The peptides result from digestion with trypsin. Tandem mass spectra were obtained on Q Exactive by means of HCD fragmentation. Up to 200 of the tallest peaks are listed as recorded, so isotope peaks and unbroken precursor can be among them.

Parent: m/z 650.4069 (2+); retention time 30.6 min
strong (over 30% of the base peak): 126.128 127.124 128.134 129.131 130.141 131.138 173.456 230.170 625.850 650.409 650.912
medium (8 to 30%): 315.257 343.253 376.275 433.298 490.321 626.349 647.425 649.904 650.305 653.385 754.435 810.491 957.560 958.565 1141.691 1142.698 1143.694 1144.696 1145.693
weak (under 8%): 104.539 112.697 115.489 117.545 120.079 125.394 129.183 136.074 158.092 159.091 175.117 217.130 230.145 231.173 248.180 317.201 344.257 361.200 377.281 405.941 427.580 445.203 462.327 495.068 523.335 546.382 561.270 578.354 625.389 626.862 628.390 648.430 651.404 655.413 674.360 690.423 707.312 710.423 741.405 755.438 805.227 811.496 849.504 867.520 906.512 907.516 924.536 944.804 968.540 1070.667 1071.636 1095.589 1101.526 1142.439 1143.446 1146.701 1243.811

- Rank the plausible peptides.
    (tmt)-LFYTLGK(tmt) (prob. 99%)

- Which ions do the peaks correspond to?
  imm F: 120.079
reporter: 126.128
reporter: 127.124
reporter: 128.134
reporter: 129.131
reporter: 130.141
reporter: 131.138
imm Y: 136.074
whole tag: 230.170
whole tag 13C: 231.173
a1: 315.257
b1: 343.253
b1 13C: 344.257
y1: 376.275
y1 13C: 377.281
y2: 433.298
a2: 462.327
b2: 490.321
y3: 546.382
a3: 625.389
y4: 647.425
y4 13C: 648.430
precursor^2: 650.409
precursor^2 13C: 650.912
b3: 653.385
b4: 754.435
b4 13C: 755.438
y5: 810.491
y5 13C: 811.496
b5-18: 849.504
b5: 867.520
b6: 924.536
y6: 957.560
y6 13C: 958.565

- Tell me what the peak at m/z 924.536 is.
  m/z: 924.536 | Ion: b6 | Description: the first 6 residues (LFYTLG), charge 1+

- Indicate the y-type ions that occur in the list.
  y1, y2, y3, y4, y5 and y6.